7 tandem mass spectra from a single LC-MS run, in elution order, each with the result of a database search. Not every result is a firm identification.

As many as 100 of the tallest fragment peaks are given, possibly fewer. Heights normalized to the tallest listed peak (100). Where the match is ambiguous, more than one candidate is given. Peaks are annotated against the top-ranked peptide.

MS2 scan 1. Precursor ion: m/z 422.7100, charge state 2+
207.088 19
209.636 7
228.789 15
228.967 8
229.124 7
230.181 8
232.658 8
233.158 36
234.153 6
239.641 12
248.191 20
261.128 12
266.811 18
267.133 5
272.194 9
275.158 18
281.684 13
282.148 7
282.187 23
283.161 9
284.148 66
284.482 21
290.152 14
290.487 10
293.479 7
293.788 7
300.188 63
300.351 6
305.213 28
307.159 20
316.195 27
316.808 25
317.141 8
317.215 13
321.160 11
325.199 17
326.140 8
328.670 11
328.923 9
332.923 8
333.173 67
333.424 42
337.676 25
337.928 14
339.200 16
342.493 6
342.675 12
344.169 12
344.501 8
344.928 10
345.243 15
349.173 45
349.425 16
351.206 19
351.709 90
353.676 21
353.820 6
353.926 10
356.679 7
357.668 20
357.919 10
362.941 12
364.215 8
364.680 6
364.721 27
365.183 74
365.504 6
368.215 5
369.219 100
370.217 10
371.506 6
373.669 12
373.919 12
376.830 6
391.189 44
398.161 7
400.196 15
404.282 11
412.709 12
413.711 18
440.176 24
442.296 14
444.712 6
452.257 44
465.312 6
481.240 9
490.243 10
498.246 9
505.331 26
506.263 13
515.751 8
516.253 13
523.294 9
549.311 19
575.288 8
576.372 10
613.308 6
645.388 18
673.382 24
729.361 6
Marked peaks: y2-H2O (230.181), y2 (248.191), y3 (305.213), y4 (404.282), y5 (505.331), y6 (576.372), y7-H3PO4 (645.388)
Interpretation: TS[Phospho]ATVGPK[Label:2H(4)]
Certainty: tentative
Next best: T[Phospho]SATVGPK[Label:2H(4)] (speculative)
These differ only in where the modification sits.

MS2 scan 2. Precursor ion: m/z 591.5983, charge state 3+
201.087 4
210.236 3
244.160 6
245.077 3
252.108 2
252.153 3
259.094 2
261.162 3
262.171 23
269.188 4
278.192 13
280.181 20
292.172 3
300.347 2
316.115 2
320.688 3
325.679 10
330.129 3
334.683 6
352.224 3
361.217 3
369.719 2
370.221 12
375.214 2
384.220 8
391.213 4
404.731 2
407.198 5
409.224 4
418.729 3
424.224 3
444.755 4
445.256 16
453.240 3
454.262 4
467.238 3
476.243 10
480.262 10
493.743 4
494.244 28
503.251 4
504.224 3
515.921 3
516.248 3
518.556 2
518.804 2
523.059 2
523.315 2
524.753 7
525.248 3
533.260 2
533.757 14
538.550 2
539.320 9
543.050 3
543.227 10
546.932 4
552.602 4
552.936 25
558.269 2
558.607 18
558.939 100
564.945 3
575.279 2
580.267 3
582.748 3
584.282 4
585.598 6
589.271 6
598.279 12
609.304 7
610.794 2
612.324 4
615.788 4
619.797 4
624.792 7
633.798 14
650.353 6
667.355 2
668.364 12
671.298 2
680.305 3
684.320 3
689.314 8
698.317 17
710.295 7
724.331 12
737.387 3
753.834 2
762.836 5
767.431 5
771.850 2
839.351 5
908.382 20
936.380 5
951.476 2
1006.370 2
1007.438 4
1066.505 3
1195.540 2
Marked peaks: internal EA (201.087), internal DE (245.077), internal EE (259.094), b4-H2O^2 (261.162), y2-H2O (262.171), y2 (280.181), b2 (292.172), internal DEA (316.115), b5-H2O^2 (325.679), internal EAE (330.129), b5^2 (334.683), b6-H2O^2 (375.214), b6^2 (384.220), y3-H2O (391.213), b3 (407.198), y3 (409.224), b7-H3PO4^2 (418.729), b8-H3PO4^2 (476.243), y4 (480.262), y9-H3PO4^2 (504.224), b9-H3PO4^2 (533.757), b4 (539.320), prec-H3PO4^3 (558.939), b9^2 (582.748), prec-H2O^3 (585.598), b10-H3PO4^2 (598.279), y5 (609.304), b11-H3PO4^2 (633.798), b5-H2O (650.353), b5 (668.364), b12-H3PO4^2 (698.317), y6 (724.331), b13-H3PO4^2 (762.836), b6 (767.431), y7 (839.351), y8-H3PO4 (908.382), b8-H3PO4 (951.476), y9-H3PO4 (1007.438), b9-H3PO4 (1066.505), b10-H3PO4 (1195.540)
Interpretation: ER[Label:13C(6)]DK[Label:2H(4)]EVS[Phospho]DDEAEEK[Label:2H(4)]
Certainty: firm
Next best: -
Formula: C60[13C]6H100[2H]8N19O35P
From protein: Heat shock protein HSP 90-alpha (HSP90AA1, P07900)

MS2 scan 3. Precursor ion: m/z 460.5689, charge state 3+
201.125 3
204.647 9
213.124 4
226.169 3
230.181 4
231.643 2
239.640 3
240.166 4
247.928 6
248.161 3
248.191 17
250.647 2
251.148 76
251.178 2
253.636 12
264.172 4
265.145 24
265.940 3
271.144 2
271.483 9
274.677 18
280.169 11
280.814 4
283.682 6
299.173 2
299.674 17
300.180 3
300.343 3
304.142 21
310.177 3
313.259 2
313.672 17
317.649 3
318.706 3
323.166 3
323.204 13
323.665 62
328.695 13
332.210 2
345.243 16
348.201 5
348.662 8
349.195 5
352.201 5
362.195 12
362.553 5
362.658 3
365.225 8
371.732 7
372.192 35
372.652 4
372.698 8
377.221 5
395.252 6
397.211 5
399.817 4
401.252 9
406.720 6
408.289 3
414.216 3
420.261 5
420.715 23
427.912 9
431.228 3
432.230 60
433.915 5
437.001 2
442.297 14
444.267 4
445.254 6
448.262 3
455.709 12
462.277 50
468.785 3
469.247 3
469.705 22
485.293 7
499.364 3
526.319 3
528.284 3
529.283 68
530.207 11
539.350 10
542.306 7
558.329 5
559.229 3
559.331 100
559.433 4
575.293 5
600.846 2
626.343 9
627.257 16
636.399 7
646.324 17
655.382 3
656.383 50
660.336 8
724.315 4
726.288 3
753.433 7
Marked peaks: y4^2 (231.643), y2-NH3 (251.148), b5-H3PO4^2 (265.145), y5^2 (280.169), b6-H3PO4^2 (313.672), y6^2 (328.695), y3-NH3 (348.201), b3 (349.195), b7-H3PO4^2 (362.195), b6^2 (362.658), y3 (365.225), y7^2 (377.221), prec-H3PO4^3 (427.912), b4-H3PO4 (432.230), y4-H2O (444.267), y4-NH3 (445.254), y4 (462.277), b5-H3PO4 (529.283), b4 (530.207), y5-NH3 (542.306), y5 (559.331), b6-H3PO4 (626.343), b5 (627.257), y6 (656.383), b6 (724.315), y7 (753.433)
Interpretation: R[Label:13C(6)]EGT[Phospho]PPPPPPSR[Label:13C(6)]
Certainty: firm
Next best: -
Formula: C44[13C]12H91N18O20P
From protein: Nuclear receptor corepressor 2 (NCOR2, Q9Y618)

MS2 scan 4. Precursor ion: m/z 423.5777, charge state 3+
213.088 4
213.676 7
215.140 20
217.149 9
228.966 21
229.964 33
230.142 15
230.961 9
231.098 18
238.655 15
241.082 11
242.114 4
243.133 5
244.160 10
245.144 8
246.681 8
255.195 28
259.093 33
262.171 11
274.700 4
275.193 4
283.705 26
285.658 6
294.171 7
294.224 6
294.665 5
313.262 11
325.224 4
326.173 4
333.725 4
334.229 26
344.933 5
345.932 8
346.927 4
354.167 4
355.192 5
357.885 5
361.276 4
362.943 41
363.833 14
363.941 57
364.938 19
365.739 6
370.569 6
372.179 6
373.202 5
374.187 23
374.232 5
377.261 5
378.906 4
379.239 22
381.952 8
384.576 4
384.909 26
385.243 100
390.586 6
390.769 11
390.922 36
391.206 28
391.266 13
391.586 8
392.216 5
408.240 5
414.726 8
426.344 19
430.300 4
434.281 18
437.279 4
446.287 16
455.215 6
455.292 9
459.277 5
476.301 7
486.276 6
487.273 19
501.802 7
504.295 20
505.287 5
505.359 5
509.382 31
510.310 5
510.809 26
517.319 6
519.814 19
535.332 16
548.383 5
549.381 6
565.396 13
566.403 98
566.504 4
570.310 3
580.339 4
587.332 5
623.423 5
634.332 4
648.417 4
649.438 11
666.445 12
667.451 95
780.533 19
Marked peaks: y3^2 (213.676), internal IT (215.140), internal EE-CO (231.098), internal EE-H2O (241.082), internal EI (243.133), b2-H2O (244.160), b2-NH3 (245.144), y4-H3PO4^2 (255.195), internal EE (259.093), b2 (262.171), y5-H3PO4^2 (283.705), b5-H2O^2 (294.171), b5-NH3^2 (294.665), y2 (313.262), y6-H3PO4^2 (334.229), internal EEI-H2O (354.167), internal EEI (372.179), b3-H2O (373.202), b3-NH3 (374.187), y7-H3PO4^2 (390.769), prec-H3PO4^3 (390.922), b3 (391.206), y3 (426.344), y8-H3PO4^2 (455.292), a4 (476.301), b4-NH3 (487.273), b4 (504.295), y4-H3PO4 (509.382), b9-H3PO4^2 (510.809), y9-H3PO4^2 (519.814), y5-H3PO4 (566.403), b5-H2O (587.332), y6-H3PO4 (667.451), y7-H3PO4 (780.533)
Interpretation: K[Label:2H(4)]EEITGT[Phospho]LR[Label:13C(6)]K[Label:2H(4)]
Certainty: firm
Next best: -
Formula: C44[13C]6H84[2H]8N15O20P
From protein: Talin-1 (TLN1, Q9Y490)

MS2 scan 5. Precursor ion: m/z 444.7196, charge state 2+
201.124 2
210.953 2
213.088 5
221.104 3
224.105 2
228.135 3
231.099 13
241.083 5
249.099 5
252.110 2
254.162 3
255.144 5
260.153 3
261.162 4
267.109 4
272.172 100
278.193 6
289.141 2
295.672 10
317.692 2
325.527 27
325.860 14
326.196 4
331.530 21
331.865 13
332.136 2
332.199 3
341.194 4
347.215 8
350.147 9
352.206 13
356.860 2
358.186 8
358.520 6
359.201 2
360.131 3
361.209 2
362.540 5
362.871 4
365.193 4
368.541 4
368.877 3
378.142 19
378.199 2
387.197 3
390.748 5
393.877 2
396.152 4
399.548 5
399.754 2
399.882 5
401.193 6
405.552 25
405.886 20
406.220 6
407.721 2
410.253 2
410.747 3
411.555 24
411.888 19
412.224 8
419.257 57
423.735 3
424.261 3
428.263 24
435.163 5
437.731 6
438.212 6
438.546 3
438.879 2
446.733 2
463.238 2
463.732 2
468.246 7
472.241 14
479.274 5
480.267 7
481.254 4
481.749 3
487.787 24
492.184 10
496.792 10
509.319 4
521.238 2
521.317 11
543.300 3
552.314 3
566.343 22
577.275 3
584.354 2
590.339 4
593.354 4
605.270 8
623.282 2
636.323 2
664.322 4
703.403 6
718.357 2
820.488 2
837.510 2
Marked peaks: none made
Interpretation: no confident match

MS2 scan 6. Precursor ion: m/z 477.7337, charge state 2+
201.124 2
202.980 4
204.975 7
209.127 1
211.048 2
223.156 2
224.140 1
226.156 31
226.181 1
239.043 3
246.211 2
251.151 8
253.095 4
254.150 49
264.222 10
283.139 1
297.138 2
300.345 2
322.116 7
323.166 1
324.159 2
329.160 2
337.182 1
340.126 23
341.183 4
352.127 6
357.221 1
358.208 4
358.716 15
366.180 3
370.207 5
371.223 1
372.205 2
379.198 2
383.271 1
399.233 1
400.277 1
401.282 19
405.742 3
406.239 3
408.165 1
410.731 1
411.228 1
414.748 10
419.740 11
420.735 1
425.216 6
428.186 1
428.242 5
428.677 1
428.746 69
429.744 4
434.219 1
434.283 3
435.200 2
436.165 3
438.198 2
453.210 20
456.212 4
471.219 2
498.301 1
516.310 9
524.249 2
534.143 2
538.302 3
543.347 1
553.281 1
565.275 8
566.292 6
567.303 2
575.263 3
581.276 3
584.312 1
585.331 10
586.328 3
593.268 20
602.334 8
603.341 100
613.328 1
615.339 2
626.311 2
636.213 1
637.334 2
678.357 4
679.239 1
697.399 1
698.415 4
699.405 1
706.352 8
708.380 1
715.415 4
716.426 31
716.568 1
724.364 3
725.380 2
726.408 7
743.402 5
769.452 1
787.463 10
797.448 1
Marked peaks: internal IS (201.124), a2 (211.048), internal HL-CO (223.156), b2 (239.043), y2-H2O (246.211), internal HL (251.151), internal DH (253.095), b3-H3PO4 (254.150), y2 (264.222), b6-H3PO4^2 (297.138), internal SDH-H2O (322.116), internal SDH (340.126), b4-H3PO4 (341.183), b3 (352.127), y6^2 (358.716), internal DHL (366.180), y3-H2O (383.271), y3 (401.282), prec-H3PO4^2 (428.746), internal ISDH (453.210), b5-H3PO4 (456.212), y4-H2O (498.301), y4 (516.310), y5-H2O (585.331), b6-H3PO4 (593.268), y5 (603.341), y6-H2O (698.415), y6-NH3 (699.405), b7-H3PO4 (706.352), y6 (716.426), y7-H2O (769.452), y7 (787.463)
Interpretation: S[Phospho]AISDHLK[Label:2H(4)]
Certainty: firm
Next best: -
Formula: C37H60[2H]4N11O16P
From protein: CGG triplet repeat-binding protein 1 (CGGBP1, Q9UFW8)

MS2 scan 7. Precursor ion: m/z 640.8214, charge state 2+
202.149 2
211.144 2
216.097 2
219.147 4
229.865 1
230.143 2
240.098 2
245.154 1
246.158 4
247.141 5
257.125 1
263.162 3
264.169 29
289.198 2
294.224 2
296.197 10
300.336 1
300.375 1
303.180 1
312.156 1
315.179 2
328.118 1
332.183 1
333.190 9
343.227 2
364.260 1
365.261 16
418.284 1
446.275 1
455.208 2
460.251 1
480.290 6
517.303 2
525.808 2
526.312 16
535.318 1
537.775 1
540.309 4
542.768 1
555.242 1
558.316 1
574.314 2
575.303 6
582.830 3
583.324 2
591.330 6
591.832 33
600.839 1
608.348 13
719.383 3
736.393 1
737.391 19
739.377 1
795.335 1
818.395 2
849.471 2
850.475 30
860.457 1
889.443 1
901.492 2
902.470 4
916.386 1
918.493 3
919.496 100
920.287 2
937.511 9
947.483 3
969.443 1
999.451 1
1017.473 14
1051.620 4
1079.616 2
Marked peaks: b2-H2O (246.158), b2-NH3 (247.141), b2 (264.169), y2 (294.224), b3-H3PO4 (333.190), y3 (365.261), b4-H3PO4 (446.275), y8-H3PO4^2 (460.251), y4 (480.290), y9-H3PO4^2 (526.312), y9^2 (575.303), prec-H3PO4^2 (591.832), y5 (608.348), y6-H2O (719.383), y6 (737.391), y7 (850.475), b8-H3PO4 (889.443), b7 (916.386), y8-H3PO4 (919.496), y8 (1017.473), y9-H3PO4 (1051.620)
Interpretation: MK[Label:2H(4)]S[Phospho]LEQDALR[Label:13C(6)]
Certainty: firm
Next best: -
Formula: C43[13C]6H84[2H]4N15O20PS
From protein: Protein scribble homolog (SCRIB, Q14160)

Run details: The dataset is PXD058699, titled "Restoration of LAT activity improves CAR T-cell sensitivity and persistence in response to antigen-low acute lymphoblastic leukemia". The analysed material came from Homo sapiens. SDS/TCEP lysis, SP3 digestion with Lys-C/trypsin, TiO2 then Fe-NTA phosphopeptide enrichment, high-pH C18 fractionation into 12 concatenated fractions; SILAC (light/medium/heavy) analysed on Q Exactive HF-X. The sample: strain: Jurkat (CD22BBz CAR clone) co-incubated with NALM6; material: cells; time: 15 min co-incubation; extract: phosphopeptides (TiO2 and Fe-NTA enrichment); fraction: high pH fraction 11. The peptides result from digestion with trypsin. The instrument in this experiment was Q Exactive HF-X; ions were fragmented by HCD.